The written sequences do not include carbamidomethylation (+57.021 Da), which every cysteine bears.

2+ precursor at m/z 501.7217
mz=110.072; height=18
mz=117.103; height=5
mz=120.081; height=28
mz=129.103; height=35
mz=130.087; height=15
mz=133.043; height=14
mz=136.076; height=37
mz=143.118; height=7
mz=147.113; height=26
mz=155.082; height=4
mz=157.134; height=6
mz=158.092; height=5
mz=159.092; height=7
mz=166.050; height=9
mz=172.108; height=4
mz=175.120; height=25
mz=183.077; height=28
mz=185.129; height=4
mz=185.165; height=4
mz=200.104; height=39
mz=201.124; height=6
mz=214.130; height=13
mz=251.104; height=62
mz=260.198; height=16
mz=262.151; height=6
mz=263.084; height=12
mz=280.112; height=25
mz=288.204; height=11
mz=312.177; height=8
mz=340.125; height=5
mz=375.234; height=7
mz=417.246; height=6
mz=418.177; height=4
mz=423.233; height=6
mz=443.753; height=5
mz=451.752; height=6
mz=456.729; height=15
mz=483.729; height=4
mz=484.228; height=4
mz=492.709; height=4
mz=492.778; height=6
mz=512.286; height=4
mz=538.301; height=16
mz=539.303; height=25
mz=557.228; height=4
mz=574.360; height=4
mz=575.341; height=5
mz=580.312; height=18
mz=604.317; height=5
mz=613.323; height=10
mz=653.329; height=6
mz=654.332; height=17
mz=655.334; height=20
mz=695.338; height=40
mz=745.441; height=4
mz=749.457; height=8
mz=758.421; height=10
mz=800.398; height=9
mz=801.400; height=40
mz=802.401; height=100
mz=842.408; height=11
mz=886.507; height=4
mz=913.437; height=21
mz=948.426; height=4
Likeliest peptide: CFDYEIR
Assignment confidence: firm, 99%
Formula: C44H63N11O14S
Calculated monoisotopic mass: 1001.4277 Da
Precursor error: +1.2 ppm
Share of listed intensity explained: 23%
Bond coverage: 6 of 6
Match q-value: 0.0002
Source protein: Mucin-5B (muc2.1, A0AC58IXE6)
Location: 1474-1480
Organism: Danio rerio
Neutral mass: 1001.429 Da
Order not fixed by the main ion series: none
Identified fragments: y1 at 175.120, y2 at 288.204, y3 at 417.246, y4 at 580.312, y5 at 695.338, y6 at 842.408, y1-NH3 at 158.092, a1 at 133.043, a2 at 280.112, imm F at 120.081, imm Y at 136.076
Apparently also in the isolation window: AQFDYLSR (2+), giving b2 at 200.104, y2 at 262.151, y3 at 375.234, y4 at 538.301, y5 at 653.329, y6 at 800.398

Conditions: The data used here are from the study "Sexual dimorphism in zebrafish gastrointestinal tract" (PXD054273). Material from Danio rerio was analysed. Sample details: material: gastrointestinal tract. The protease used was trypsin. Recorded with HCD fragmentation (instrument: Q Exactive HF).